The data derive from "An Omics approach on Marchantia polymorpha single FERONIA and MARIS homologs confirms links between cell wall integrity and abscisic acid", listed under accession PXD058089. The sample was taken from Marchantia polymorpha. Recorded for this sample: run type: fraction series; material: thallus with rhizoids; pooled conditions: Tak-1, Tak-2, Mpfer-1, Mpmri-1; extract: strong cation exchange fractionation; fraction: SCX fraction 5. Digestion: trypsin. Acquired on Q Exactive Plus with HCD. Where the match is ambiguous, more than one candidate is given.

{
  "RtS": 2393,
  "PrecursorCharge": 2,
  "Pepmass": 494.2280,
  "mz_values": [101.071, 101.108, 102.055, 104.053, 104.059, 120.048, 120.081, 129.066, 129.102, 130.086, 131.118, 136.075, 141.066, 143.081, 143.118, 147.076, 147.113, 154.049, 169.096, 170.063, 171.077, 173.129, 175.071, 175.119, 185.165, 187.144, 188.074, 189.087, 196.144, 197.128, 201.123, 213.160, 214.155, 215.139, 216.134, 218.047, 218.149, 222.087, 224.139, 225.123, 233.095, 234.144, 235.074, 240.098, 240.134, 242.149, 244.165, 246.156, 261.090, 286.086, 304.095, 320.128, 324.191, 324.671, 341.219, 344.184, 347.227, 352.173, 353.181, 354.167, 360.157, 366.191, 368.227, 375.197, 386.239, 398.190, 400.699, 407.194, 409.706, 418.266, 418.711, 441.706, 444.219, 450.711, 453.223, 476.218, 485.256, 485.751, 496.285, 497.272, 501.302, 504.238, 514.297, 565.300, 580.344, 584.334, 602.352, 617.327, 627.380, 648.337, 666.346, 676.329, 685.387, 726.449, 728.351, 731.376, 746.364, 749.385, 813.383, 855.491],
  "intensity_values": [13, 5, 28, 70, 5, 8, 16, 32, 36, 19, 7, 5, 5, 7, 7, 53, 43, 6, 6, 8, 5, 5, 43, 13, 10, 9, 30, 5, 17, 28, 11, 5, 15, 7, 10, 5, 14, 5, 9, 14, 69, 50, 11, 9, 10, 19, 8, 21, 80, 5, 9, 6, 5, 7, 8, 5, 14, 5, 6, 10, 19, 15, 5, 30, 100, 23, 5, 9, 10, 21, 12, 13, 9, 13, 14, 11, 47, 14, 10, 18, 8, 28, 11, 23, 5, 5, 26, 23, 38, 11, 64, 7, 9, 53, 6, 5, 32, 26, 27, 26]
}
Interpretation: SSM[+15.9949]TM[+15.9949]ALSK
Chance of being right: 99%
Modified residues: oxidation on M3 and oxidation on M5
Chemical formula: C38H70N10O16S2
Calculated mass: 986.4413 Da
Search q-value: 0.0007
Observed mass: 986.441 Da
Order not shown by the fragments: none
Identified fragments: {"Imm-K": 101.11, "Imm-M": 104.05, "y1-H2O": 129.10, "y1-NH3": 130.09, "a2": 147.08, "y1": 147.11, "b2": 175.07, "y4-NH3^2+": 201.12, "y2-H2O": 216.13, "y2": 234.14, "b3-H2O": 304.10, "internal-TM[+15.9949]A": 320.13, "y6-H2O^2+": 324.67, "y3": 347.23, "y7-CH4SO^2+": 375.20, "y7-H2O^2+": 398.19, "y7^2+": 407.19, "y4": 418.27, "y8-CH4SO^2+": 418.71, "y8-H2O^2+": 441.71, "y8^2+": 450.71, "y5-CH4SO": 501.30, "y5": 565.30, "y6-CH4SO": 602.35, "y6-H2O": 648.34, "y6": 666.35, "y7-CH4SO": 749.39, "y7": 813.38}
Likely co-fragmented peptide: MEVLQPAAK (2+), giving y2 218.15, b2 261.09, b3 360.16, y4 386.24, y5 514.30, y6 627.38, y7 726.45, y8 855.49